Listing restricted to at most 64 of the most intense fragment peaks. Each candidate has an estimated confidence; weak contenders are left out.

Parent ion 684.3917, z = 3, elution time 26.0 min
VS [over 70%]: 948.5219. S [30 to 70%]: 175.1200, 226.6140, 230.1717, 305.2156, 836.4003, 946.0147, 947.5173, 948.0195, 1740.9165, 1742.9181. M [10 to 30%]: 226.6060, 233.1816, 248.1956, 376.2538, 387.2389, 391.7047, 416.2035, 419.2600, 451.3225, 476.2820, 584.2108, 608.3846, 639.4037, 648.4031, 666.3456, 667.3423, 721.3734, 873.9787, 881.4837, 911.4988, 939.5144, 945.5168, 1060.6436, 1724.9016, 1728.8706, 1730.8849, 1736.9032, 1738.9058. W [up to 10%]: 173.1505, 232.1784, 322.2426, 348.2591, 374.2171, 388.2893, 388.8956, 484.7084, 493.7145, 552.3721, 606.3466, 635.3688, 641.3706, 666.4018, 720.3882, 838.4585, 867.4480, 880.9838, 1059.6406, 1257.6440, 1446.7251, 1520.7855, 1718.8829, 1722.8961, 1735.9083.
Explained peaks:
| m/z | ion |
|---|---|
| 451.3225 | y1 +K(+304.21) |
| 552.3721 | y2 +T |
| 639.4037 | y3 +S |
| 608.3846 | y6^2+ +SGK(+304.21) |
| 838.4585 | y10^2+ |
| 376.2538 | b1 +(+304.21)-A |
| 606.3466 | b3 +TE |
| 721.3734 | b4 +D |
| 836.4003 | b5 +D |
| 348.2591 | a1 |
| 305.2156 | cleaved tag |
Ranked matches:
* (+304.21)-ATEDDSGK(+304.21)STK(+304.21)	90%
Elemental formula: C68[13C]21H150N16[15N]6O31; Theoretical neutral mass: 2050.1364 Da; Matched intensity: 17%; Bond coverage: 7 of 10; Order taken from the database: T2-E3, S6-K8

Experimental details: organism=Mus musculus. The sample: run type: fraction series; material: neocortex; fraction: basic pH fraction 64. Enzyme: trypsin. Fragment spectra were generated by HCD and measured on Orbitrap Exploris 480.